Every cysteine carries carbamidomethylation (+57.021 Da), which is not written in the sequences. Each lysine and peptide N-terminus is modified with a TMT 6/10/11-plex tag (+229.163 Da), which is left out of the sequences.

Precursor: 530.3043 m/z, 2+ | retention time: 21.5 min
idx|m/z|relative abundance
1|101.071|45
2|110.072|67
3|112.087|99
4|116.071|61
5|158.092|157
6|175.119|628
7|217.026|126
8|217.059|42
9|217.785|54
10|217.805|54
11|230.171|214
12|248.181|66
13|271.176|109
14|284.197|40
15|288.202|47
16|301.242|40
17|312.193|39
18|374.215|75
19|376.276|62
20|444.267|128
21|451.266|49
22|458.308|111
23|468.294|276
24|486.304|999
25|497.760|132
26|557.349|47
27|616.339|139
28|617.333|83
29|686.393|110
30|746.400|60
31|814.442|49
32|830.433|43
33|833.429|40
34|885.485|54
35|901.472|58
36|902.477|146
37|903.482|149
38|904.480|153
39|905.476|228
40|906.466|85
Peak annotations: 175.119 = y1 +R, 374.215 = y3 +QA, 616.339 = y5 +IE, 444.267 = b2 +VD, 557.349 = b3 +I, 686.393 = b4 +E, 814.442 = b5 +Q, 885.485 = b6 +A, 158.092 = y1-17, 301.242 = a1, 101.071 = immonium Q, 112.087 = immonium R-17, 230.171 = cleaved tag
Best candidate: VDIEQAR
Confidence in the match: 0.95
Bond coverage: 5 of 6
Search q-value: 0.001
Neutral mass: 1058.594 Da

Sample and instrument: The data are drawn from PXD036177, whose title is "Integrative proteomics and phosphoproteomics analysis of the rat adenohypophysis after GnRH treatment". The sample comes from Rattus norvegicus. Sample conditions: material: adenohypophysis; multiplexed conditions: negative control and GnRH (gonadorelin) treated. Protease: trypsin. MS/MS on Q Exactive HF, fragmentation by HCD.